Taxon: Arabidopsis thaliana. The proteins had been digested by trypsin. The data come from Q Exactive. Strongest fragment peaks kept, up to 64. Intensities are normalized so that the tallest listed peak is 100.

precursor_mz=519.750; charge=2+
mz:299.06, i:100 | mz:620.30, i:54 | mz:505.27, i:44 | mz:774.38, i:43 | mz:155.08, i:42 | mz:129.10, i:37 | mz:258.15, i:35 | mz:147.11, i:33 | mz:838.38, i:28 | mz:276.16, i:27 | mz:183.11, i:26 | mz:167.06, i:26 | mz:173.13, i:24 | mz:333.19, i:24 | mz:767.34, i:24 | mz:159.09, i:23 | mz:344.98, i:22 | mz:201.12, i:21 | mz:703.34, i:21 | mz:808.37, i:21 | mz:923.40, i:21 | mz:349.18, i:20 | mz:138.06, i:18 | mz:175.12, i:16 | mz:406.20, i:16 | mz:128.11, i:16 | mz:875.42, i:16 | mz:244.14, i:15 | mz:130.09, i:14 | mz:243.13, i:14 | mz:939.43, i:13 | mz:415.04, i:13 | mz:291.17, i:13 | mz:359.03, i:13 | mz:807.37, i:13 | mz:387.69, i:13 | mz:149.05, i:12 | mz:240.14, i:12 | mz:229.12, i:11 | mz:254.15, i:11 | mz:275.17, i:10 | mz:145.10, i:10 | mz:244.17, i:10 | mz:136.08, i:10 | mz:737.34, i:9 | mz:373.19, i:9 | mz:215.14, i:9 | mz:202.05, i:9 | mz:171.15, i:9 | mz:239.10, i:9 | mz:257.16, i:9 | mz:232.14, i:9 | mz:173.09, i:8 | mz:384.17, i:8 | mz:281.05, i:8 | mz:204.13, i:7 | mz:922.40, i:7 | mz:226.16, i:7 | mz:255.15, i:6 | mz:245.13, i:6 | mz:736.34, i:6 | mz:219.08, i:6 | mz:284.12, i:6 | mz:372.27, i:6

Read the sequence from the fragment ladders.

At charge 2+, a precursor m/z of 519.750 gives a neutral mass of 1037.485 Da.

Starting from water plus a proton (19.018), the y series reads from the C-terminus:
y1 175.12: +156.10 = R
y3 349.18: +174.06 = a mass that would fit S + S
y? 505.27: +156.09 = possibly R, or G + V
y? 620.30: +115.03 = D
y? 767.34: +147.04 = M(+15.99)
y? 838.38: +71.04 = A
y? 939.43: +101.05 = T
How far from the last y ion to MH+? 99.06 = V

These singly charged ions give only part of the sequence: VTAM[Oxidation]D<gap 156.09><gap 174.06>R.

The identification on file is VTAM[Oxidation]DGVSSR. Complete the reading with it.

GV weighs 156.090, for the gap of 156.09.
SS weighs 174.064, for the gap of 174.06.
The whole peptide comes to 1037.481 Da, against 1037.485 measured.

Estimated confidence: almost certain
Fragment annotation:
173.13 a2
175.12 y1
183.11 b2-H2O
201.12 b2
244.17 a3
254.15 b3-H2O
349.18 y3
384.17 y7^2+
505.27 y5
620.30 y6
703.34 y7-CH4SO
767.34 y7
774.38 y8-CH4SO
838.38 y8
875.42 y9-CH4SO
922.40 y9-NH3
939.43 y9